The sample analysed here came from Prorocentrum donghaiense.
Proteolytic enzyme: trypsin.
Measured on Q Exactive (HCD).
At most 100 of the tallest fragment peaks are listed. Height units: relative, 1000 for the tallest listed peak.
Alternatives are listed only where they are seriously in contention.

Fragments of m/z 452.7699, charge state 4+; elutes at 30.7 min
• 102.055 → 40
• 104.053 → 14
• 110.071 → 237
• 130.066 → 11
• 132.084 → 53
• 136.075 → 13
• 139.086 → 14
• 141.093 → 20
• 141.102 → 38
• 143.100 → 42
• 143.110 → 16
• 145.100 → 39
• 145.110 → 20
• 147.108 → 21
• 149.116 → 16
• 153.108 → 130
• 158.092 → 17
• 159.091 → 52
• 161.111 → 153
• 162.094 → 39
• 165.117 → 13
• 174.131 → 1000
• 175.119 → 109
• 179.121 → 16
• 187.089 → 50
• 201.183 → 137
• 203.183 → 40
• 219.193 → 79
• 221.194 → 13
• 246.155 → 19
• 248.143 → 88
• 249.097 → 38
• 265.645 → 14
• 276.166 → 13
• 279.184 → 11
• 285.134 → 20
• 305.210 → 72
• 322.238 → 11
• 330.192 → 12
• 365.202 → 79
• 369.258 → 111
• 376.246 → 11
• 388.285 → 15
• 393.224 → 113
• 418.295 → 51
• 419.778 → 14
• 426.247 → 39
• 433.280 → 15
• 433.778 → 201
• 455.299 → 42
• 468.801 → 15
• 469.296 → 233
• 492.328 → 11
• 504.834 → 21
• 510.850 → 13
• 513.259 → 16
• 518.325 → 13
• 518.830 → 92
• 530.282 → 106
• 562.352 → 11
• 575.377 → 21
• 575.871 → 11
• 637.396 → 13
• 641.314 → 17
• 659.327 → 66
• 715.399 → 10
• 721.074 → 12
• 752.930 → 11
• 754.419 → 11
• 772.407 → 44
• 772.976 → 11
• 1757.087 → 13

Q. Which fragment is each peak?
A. y1 +R (175.119) | y2 +A (246.155) | y3 +F (393.224) | y4 +H (530.282) | y4²⁺ (265.645) | y5 +E (659.327) | y6 +I (772.407) | b1²⁺ +(+304.21)-K(+304.21) (369.258) | b2²⁺ +E (433.778) | b3²⁺ +A (469.296) | b4²⁺ +V (518.830) | b5²⁺ +I (575.377) | y1-NH3 (158.092) | y4-NH3 (513.259) | y5-H2O (641.314) | Imm-E (102.055) | Imm-H (110.071) | whole tag (305.210)

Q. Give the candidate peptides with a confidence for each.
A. (+304.21)-K(+304.21)EAVIEHFAR 0.99